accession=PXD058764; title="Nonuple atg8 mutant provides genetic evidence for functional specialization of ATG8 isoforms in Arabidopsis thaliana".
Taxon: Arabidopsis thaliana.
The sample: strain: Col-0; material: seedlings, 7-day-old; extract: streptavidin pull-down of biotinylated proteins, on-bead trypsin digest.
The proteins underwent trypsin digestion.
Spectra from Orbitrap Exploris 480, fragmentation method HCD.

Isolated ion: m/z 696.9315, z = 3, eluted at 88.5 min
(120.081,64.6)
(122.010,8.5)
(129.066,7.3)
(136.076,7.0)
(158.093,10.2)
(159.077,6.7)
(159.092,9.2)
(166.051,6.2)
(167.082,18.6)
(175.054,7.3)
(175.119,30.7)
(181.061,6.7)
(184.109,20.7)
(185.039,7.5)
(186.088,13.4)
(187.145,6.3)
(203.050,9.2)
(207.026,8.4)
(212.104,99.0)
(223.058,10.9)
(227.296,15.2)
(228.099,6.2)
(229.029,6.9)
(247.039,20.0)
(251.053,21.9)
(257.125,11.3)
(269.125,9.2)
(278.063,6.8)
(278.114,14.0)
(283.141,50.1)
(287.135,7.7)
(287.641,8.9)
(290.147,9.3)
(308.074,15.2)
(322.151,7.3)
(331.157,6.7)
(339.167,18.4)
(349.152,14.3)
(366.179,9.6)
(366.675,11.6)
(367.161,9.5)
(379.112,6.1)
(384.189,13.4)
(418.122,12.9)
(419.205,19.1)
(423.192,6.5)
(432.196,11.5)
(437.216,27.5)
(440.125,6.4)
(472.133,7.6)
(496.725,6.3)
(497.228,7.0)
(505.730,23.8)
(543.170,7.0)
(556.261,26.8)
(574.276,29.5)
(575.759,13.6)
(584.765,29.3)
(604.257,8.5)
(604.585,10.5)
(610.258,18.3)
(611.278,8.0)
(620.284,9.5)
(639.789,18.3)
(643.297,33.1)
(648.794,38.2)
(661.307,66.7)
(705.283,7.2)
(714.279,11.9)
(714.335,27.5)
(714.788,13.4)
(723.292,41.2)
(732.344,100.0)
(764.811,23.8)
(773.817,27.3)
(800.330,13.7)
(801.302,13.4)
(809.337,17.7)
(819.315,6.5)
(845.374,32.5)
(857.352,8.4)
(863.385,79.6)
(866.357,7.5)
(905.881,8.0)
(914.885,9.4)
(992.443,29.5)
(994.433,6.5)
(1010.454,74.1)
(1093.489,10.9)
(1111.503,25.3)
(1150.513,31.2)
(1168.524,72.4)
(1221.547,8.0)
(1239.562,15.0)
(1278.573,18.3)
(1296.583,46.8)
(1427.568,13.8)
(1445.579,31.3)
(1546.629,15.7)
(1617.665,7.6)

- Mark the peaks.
  120.081 -> imm(F) | 129.066 -> int(GA) | 158.093 -> y1-NH3 | 159.077 -> int(GT) | 175.119 -> y1 | 184.109 -> int(PN-CO) | 186.088 -> int(NA) | 207.026 -> int(C(+45.99)G) | 212.104 -> int(PN) | 223.058 -> int(TC(+45.99)-CO) | 251.053 -> int(TC(+45.99)) | 269.125 -> int(NAT-H2O) | 278.063 -> int(C(+45.99)GA) | 283.141 -> int(PNA) | 287.135 -> int(NAT) | 287.641 -> y4(2+) | 290.147 -> y2 | 308.074 -> int(TC(+45.99)G) | 322.151 -> y5-H2O(2+) | 331.157 -> y5(2+) | 366.675 -> y6(2+) | 379.112 -> int(ATC(+45.99)G) | 384.189 -> int(PNAT) | 419.205 -> y3-H2O | 423.192 -> y7-H2O(2+) | 432.196 -> y7(2+) | 437.216 -> y3 | 472.133 -> b4 | 496.725 -> y8-H2O(2+) | 497.228 -> y8-H2O(2+)+i | 505.730 -> y8(2+) | 543.170 -> b5 | 556.261 -> y4-H2O | 574.276 -> y4 | 575.759 -> y10-H2O(2+) | 584.765 -> y10(2+) | 610.258 -> y17(3+) | 611.278 -> y11-H2O(2+) | 620.284 -> y11(2+) | 639.789 -> y12-H2O(2+) | 643.297 -> y5-H2O | 648.794 -> y12(2+) | 661.307 -> y5 | 714.335 -> y6-H2O | 723.292 -> y13(2+) | 732.344 -> y6 | 764.811 -> y14-H2O(2+) | 773.817 -> y14(2+) | 800.330 -> y15-H2O(2+) | 809.337 -> y15(2+) | 845.374 -> y7-H2O | 857.352 -> y16-H2O(2+) | 863.385 -> y7 | 866.357 -> y16(2+) | 905.881 -> y17-H2O(2+) | 914.885 -> y17(2+) | 992.443 -> y8-H2O | 1010.454 -> y8 | 1093.489 -> y9-H2O | 1111.503 -> y9 | 1150.513 -> y10-H2O | 1168.524 -> y10 | 1221.547 -> y11-H2O | 1239.562 -> y11 | 1278.573 -> y12-H2O | 1296.583 -> y12 | 1427.568 -> y13-H2O | 1445.579 -> y13 | 1546.629 -> y14 | 1617.665 -> y15

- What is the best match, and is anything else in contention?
  (-18.01)-EC(+45.99)PNATC(+45.99)GAGTFMASHFDR
Confidence: 0.90
Lower-ranked matches: n/a